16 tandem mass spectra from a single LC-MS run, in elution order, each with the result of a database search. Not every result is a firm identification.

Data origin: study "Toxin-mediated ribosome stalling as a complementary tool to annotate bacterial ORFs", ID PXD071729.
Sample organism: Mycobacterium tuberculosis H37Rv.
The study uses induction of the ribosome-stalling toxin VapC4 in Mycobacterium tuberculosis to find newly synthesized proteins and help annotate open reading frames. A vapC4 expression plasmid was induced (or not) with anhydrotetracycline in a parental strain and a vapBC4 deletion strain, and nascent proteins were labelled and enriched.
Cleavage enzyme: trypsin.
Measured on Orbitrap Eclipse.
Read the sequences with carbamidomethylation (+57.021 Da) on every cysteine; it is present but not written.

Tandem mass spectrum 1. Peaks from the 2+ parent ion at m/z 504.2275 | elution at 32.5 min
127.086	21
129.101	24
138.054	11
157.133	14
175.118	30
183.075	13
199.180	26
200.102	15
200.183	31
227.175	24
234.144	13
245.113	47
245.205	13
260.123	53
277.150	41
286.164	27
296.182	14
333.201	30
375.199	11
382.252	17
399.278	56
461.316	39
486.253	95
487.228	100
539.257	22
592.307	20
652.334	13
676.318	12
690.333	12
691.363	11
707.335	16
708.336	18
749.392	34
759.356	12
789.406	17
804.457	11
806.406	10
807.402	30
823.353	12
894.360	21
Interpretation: ISEAGMEDR, probability 90%
Protein match: Sulfate adenylyltransferase subunit 2 (cysD, P9WIK1)
Organism: Mycobacterium tuberculosis
Labelled peaks: 175.118 (y(1)) | 894.360 (y(8))

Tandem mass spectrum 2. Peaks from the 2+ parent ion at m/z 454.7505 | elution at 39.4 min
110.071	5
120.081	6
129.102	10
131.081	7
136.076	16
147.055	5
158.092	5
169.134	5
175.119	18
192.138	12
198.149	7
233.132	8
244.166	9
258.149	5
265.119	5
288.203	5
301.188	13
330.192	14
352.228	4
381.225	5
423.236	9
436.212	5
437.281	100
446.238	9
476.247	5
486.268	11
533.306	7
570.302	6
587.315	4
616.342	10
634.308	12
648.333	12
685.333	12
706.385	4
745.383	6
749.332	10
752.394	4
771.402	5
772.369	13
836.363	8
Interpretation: RLTDTFR, probability 98%
Labelled peaks: 120.081 (imm(F)) | 158.092 (y(1)-17) | 175.119 (y(1)) | 423.236 (y(3)) | 446.238 (prec-17^2) | 486.268 (b(4)) | 587.315 (b(5)) | 752.394 (y(6))

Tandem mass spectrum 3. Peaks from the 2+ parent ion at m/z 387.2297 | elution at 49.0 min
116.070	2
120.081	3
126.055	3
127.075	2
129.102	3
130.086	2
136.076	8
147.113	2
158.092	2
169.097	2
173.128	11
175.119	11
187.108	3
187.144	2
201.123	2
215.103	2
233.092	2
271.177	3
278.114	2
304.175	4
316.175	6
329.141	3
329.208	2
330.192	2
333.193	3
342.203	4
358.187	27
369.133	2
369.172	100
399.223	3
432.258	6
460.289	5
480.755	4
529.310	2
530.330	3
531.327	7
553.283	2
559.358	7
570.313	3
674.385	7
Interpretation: VDVTALR, probability 95%
Protein match: UPF0749 protein Rv1825 (Rv1825, P9WFG3)
Organism: Mycobacterium tuberculosis
Labelled peaks: 158.092 (y(1)-17) | 175.119 (y(1)) | 187.108 (a(2)) | 215.103 (b(2)) | 271.177 (y(2)-17) | 460.289 (y(4)) | 559.358 (y(5)) | 674.385 (y(6))

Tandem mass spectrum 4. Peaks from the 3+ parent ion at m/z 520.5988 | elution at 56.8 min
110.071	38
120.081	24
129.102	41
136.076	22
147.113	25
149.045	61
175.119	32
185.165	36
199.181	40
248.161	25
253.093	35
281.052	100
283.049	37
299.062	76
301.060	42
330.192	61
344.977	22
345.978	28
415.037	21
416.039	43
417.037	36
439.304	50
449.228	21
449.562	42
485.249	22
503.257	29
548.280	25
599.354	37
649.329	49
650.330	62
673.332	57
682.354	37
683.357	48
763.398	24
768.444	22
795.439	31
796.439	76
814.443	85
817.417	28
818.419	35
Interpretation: TKWTAADIPDQTGR, probability 60%
Labelled peaks: 175.119 (y(1)) | 673.332 (y(6))
Probable co-eluting peptide: RPEEVALITTSNAR, 3+, precursor 519.62. Ions: 548.280 (y(5)) | 649.329 (y(6)) | 682.354 (b(6)) | 795.439 (b(7))

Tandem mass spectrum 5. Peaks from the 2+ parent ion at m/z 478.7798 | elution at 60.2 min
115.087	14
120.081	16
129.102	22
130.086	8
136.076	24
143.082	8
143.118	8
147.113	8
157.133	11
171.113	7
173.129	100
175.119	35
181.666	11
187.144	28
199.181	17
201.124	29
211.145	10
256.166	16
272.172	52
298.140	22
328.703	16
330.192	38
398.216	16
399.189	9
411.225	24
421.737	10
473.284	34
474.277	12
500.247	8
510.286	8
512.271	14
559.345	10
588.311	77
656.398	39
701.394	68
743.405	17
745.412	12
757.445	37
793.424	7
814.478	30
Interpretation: AALLDQVAR, probability 99%
Protein match: HTH-type transcriptional regulator Rv0324 (Rv0324, O08446)
Organism: Mycobacterium tuberculosis
Labelled peaks: 115.087 (a(2)) | 143.082 (b(2)) | 175.119 (y(1)) | 256.166 (b(3)) | 473.284 (y(4)) | 588.311 (y(5)) | 701.394 (y(6)) | 814.478 (y(7))

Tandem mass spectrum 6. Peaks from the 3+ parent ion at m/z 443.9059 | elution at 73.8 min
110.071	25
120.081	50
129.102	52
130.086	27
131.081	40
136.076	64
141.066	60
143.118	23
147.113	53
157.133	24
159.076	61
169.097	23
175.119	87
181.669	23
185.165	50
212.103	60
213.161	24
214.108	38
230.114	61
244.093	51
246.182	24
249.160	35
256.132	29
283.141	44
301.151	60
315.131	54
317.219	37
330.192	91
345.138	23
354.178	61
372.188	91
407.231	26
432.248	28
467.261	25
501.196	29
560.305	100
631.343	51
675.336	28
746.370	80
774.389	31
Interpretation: SAAAALVDAGADAVK, probability 99%
Protein match: Inosine-5'-monophosphate dehydrogenase (guaB, P9WKI7)
Organism: Mycobacterium tuberculosis
Labelled peaks: 129.102 (y(1)-18) | 130.086 (y(1)-17) | 131.081 (a(2)) | 141.066 (b(2)-18) | 147.113 (y(1)) | 159.076 (b(2)) | 185.165 (int(LV-28)) | 212.103 (b(3)-18) | 213.161 (int(LV)) | 230.114 (b(3)) | 244.093 (int(DAG)) | 246.182 (y(2)) | 283.141 (b(4)-18) | 301.151 (b(4)) | 315.131 (int(DAGA)) | 317.219 (y(3)) | 354.178 (b(5)-18) | 372.188 (b(5)) | 432.248 (y(4)) | 467.261 (b(6)-18) | 560.305 (y(6)) | 631.343 (y(7)) | 746.370 (y(8))

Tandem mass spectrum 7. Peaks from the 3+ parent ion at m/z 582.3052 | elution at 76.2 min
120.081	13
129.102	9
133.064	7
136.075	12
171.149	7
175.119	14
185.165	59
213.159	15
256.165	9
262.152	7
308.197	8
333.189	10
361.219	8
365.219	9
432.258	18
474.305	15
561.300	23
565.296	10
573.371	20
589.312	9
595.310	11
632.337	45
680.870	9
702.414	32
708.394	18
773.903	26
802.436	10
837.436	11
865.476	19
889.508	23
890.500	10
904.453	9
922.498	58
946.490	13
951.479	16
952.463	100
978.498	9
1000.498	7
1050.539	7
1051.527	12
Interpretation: VGVVGAGQMGSGIAEVSAR, probability 99%
Protein match: 3-hydroxybutyryl-CoA dehydrogenase (fadB2, P9WNP7)
Organism: Mycobacterium tuberculosis
Labelled peaks: 129.102 (a(2)) | 175.119 (y(1)) | 256.165 (b(3)) | 333.189 (y(3)) | 432.258 (y(4)) | 561.300 (y(5)) | 632.337 (y(6)) | 802.436 (y(8)) | 946.490 (y(10)) | 1000.498 (b(12))
Probable co-eluting peptide: AGLGYEVIVSR, 2+, precursor 582.32. Ions: 262.152 (y(2)) | 361.219 (y(3)) | 474.305 (y(4)) | 573.371 (y(5)) | 702.414 (y(6)) | 865.476 (y(7)) | 922.498 (y(8))

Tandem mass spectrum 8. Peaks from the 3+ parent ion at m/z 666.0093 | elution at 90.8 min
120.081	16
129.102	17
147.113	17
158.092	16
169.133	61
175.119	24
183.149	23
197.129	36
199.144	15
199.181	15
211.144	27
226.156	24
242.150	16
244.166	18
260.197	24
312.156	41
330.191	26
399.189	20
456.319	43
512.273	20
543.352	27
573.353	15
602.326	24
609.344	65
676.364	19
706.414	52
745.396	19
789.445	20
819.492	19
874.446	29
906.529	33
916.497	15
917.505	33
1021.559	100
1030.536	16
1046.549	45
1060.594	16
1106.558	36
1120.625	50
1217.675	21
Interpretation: VVAPDGTTAGPGVEGDLWVR, probability 90%
Protein match: p-hydroxybenzoic acid--AMP ligase FadD22 (fadD22, P9WQ61)
Organism: Mycobacterium tuberculosis
Labelled peaks: 158.092 (y(1)-17) | 175.119 (y(1)) | 199.144 (b(2)) | 573.353 (y(4)) | 745.396 (y(6)) | 874.446 (y(7)) | 1030.536 (y(9))

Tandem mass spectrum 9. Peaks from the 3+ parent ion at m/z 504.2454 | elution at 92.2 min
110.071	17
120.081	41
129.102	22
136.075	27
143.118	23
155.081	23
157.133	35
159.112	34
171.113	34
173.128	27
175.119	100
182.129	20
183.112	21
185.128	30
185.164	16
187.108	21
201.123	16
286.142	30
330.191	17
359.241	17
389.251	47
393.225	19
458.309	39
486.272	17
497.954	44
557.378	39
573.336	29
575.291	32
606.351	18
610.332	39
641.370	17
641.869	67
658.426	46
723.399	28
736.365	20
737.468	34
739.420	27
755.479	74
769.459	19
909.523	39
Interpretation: TVDAVGTMDEVFAR, probability 90%
Protein match: Adenylate kinase (adk, P9WKF5)
Organism: Mycobacterium tuberculosis
Labelled peaks: 120.081 (imm(F)) | 173.128 (a(2)) | 175.119 (y(1)) | 183.112 (b(2)-18) | 201.123 (b(2)) | 393.225 (y(3)) | 736.365 (y(6))
Probable co-eluting peptide: LAADVADVPTVVIAR, 3+, precursor 503.96. Ions: 185.128 (b(2)) | 359.241 (y(3)) | 458.309 (y(4)) | 557.378 (y(5)) | 658.426 (y(6)) | 755.479 (y(7))

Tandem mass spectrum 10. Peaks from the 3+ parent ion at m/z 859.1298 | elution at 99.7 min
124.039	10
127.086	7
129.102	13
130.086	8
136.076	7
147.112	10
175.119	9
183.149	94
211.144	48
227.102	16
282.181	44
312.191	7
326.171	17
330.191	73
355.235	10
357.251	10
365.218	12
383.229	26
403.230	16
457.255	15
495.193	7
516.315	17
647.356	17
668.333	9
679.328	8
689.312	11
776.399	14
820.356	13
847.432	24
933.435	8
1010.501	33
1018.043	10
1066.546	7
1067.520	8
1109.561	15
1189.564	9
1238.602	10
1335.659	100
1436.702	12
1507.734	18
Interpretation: AAVDALLAGRPVNPDQRPSIGCGIK, probability 60%
Labelled peaks: 129.102 (y(1)-18) | 130.086 (y(1)-17) | 147.112 (y(1)) | 647.356 (y(6)) | 1018.043 (y(19)^2)
Probable co-eluting peptide: PIATPEVYAEMLGQAK, 2+, precursor 859.44. Ions: 211.144 (b(2)) | 282.181 (b(3)) | 383.229 (b(4)) | 403.230 (y(4)) | 516.315 (y(5)) | 776.399 (y(7)) | 847.432 (y(8)) | 1010.501 (y(9)) | 1109.561 (y(10)) | 1238.602 (y(11)) | 1335.659 (y(12)) | 1436.702 (y(13))

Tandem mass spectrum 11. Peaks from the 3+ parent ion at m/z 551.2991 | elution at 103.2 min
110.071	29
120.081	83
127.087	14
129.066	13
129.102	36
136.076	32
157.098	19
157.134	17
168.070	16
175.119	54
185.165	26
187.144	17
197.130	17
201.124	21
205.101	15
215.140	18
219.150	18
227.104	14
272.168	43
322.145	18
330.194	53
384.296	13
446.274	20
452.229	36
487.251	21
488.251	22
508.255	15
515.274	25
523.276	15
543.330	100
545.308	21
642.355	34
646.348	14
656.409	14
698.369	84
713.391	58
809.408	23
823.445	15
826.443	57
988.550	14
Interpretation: KADLDVALQFVNYR, probability 90%
Protein match: Nucleotide-binding protein Rv0566c (Rv0566c, P9WFK9)
Organism: Mycobacterium tuberculosis
Labelled peaks: 120.081 (imm(F)) | 136.076 (imm(Y)) | 175.119 (y(1)) | 452.229 (y(3)) | 642.355 (b(6)) | 698.369 (y(5)) | 713.391 (b(7)) | 809.408 (y(6)-17)

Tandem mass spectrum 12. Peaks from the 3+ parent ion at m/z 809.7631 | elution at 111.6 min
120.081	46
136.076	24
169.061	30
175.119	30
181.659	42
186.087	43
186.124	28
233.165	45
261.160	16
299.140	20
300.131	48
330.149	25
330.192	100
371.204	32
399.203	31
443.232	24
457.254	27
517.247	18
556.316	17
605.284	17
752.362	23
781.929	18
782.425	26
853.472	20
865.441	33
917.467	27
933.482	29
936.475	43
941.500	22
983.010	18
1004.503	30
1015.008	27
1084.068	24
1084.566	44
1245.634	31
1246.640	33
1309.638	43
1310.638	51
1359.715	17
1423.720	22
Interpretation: FLAGAAGVAHGVAAANLALFTEAER, probability 90%
Protein match: ESX-1 secretion system protein EccA1 (eccA1, P9WPH9)
Organism: Mycobacterium tuberculosis
Labelled peaks: 120.081 (imm(F)) | 175.119 (y(1)) | 233.165 (a(2)) | 261.160 (b(2)) | 371.204 (b(4)-18) | 605.284 (y(5)) | 752.362 (y(6)) | 781.929 (b(18)^2) | 782.425 (b(18)^2 13C) | 865.441 (y(7)) | 936.475 (y(8)) | 1084.068 (y(23)^2) | 1084.566 (y(23)^2 13C) | 1359.715 (y(13)-17)
Probable co-eluting peptide: GQNVYPMTLLGTFSPYM[Oxidation]VVHR, 3+, precursor 809.41. Ions: 186.087 (b(2)) | 300.131 (b(3)) | 917.467 (y(7)) | 1004.503 (y(8)) | 1309.638 (y(11))

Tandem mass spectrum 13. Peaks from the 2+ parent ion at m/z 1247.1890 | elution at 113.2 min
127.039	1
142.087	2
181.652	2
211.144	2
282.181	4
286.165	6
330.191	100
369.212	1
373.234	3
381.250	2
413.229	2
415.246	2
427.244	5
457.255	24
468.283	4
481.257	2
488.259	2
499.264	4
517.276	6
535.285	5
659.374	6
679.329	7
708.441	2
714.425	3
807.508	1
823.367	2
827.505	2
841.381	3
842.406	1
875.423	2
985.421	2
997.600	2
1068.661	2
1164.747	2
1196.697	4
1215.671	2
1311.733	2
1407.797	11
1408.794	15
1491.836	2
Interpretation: VSPLAVQMIM[Oxidation]PNGAAAVIGLQLGAR, probability 45%; alternatively VSPLAVQM[Oxidation]IMPNGAAAVIGLQLGAR, probability 45%
These differ only in where the modification sits.
Protein match: 3-oxoacyl-[acyl-carrier-protein] synthase 1 (kasA, P9WQD9)
Organism: Mycobacterium tuberculosis
Labelled peaks, taking the likeliest candidate: 468.283 (b(5)) | 714.425 (y(7)) | 827.505 (y(8)) | 997.600 (y(10)) | 1068.661 (y(11)) | 1196.697 (y(13)) | 1407.797 (y(15)) | 1408.794 (y(15) 13C)

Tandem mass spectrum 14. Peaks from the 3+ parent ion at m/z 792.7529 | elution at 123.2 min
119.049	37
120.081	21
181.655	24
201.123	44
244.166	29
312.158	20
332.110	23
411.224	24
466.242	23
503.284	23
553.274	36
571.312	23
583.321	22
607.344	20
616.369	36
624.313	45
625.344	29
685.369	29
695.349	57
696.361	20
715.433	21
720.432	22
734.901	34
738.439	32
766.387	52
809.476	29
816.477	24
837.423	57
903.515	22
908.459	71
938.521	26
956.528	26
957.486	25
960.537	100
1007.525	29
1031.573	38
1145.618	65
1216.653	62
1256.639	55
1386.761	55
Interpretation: IVALQTDDTIADLVAAAAASGFSR, probability 90%
Protein match: UPF0053 protein Rv1842c (Rv1842c, P9WFP3)
Organism: Mycobacterium tuberculosis
Labelled peaks: 120.081 (imm(F)) | 332.110 (int(TDD)) | 466.242 (y(4)) | 553.274 (y(5)) | 624.313 (y(6)) | 695.349 (y(7)) | 766.387 (y(8)) | 837.423 (y(9)) | 908.459 (y(10)) | 957.486 (b(9)) | 1007.525 (y(11)) | 1256.639 (b(12))

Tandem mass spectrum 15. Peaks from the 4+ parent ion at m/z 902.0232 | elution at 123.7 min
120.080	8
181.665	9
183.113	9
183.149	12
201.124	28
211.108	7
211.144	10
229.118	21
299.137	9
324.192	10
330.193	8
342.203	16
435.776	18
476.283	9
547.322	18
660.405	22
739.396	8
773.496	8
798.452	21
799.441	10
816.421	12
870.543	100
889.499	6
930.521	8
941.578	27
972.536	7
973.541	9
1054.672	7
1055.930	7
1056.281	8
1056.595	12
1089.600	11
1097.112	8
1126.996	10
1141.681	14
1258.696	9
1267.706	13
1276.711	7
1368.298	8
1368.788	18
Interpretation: EVIVTNTLPIGEDKRFPQLTVLSIAPLLASTIR, probability 90%
Protein match: Ribose-phosphate pyrophosphokinase (prs, P9WKE3)
Organism: Mycobacterium tuberculosis
Labelled peaks: 120.080 (imm(F)) | 183.149 (int(LP-28)) | 201.124 (a(2)) | 211.108 (b(2)-18) | 211.144 (int(LP)) | 229.118 (b(2)) | 324.192 (b(3)-18) | 342.203 (b(3)) | 435.776 (y(8)^2) | 476.283 (y(4)) | 547.322 (y(5)) | 660.405 (y(6)) | 739.396 (b(7)-18) | 773.496 (y(7)) | 870.543 (y(8)) | 941.578 (y(9)) | 1054.672 (y(10)) | 1267.706 (b(23)-17^2) | 1368.298 (y(25)^2) | 1368.788 (y(25)^2 13C)

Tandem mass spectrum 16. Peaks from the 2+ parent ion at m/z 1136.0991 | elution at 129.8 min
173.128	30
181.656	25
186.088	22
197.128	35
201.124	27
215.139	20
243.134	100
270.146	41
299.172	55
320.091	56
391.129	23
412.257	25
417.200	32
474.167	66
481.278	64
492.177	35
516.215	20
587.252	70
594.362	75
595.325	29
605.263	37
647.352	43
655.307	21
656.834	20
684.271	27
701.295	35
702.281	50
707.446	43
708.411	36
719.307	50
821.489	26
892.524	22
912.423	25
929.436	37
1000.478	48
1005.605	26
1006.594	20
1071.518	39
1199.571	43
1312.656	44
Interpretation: DGM[Oxidation]ATLNPLAAQIIGQLSSLEI, probability 90%
Protein match: MoaB/Mog domain-containing protein (moaB2, O53897)
Organism: Mycobacterium tuberculosis
Labelled peaks: 173.128 (int(LS-28)) | 186.088 (int(GQ)) | 197.128 (int(TL-18)) | 201.124 (int(LS)) | 215.139 (int(TL)) | 243.134 (y(2)-18) | 299.172 (int(IGQ)) | 320.091 (b(3)) | 391.129 (b(4)) | 412.257 (int(QIIG)) | 417.200 (int(SSLE)) | 474.167 (b(5)-18) | 481.278 (int(PLAAQ)) | 492.177 (b(5)) | 587.252 (b(6)-18) | 594.362 (int(PLAAQI)) | 605.263 (b(6)) | 655.307 (b(7)-64) | 701.295 (b(7)-18) | 702.281 (b(7)-17) | 719.307 (b(7)) | 912.423 (b(9)-17) | 929.436 (b(9)) | 1000.478 (b(10)) | 1071.518 (b(11)) | 1199.571 (b(12)) | 1312.656 (b(13))